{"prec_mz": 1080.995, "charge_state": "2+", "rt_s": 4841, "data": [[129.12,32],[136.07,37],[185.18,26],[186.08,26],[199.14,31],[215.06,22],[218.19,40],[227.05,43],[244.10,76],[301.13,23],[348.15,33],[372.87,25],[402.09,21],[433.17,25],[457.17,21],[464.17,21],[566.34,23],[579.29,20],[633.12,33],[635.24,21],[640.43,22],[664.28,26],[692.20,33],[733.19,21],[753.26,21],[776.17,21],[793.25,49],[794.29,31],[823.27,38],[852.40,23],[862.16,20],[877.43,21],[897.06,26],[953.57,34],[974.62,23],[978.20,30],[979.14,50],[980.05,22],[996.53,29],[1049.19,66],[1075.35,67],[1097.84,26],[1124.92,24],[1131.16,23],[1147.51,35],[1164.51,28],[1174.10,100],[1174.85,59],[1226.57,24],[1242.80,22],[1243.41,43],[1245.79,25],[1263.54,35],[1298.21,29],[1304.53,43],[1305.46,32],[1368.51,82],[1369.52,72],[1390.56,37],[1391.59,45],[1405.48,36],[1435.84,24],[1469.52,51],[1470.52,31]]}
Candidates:
#1 GKYDDITPEDIMSAAM[+15.9949]YPK	0.65
#2 GKYDDITPEDIM[+15.9949]SAAMYPK	0.20
Taxon: Xenopus laevis; Observed mass: 2159.975 Da
Fragment matches (first sequence):
- y2 +PK, 244.10
- y12, 1368.51
- y13 +T, 1469.52
- b4, 464.17
- b5 +D, 579.29
- b6 +I, 692.20
- b7 +T, 793.25
- b13++, 733.19
- y2-NH3, 227.05
- b7-NH3, 776.17
- a6, 664.28
- immonium Y, 136.07
- b7 M+1, 794.29
- y12 M+1, 1369.52
- y13 M+1, 1470.52

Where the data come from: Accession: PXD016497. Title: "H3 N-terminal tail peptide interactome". organism=Xenopus laevis. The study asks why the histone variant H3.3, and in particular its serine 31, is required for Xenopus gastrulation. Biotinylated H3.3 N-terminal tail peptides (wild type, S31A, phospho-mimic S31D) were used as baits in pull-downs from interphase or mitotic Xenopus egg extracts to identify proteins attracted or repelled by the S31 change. The sample: material: egg extract; extract: biotinylated H3.3 N-terminal tail peptide pull-down, streptavidin beads. Cleavage enzyme: trypsin. Note that the data were acquired on Orbitrap Fusion with HCD fragmentation. The fragment scans are low resolution (about ±0.5 m/z).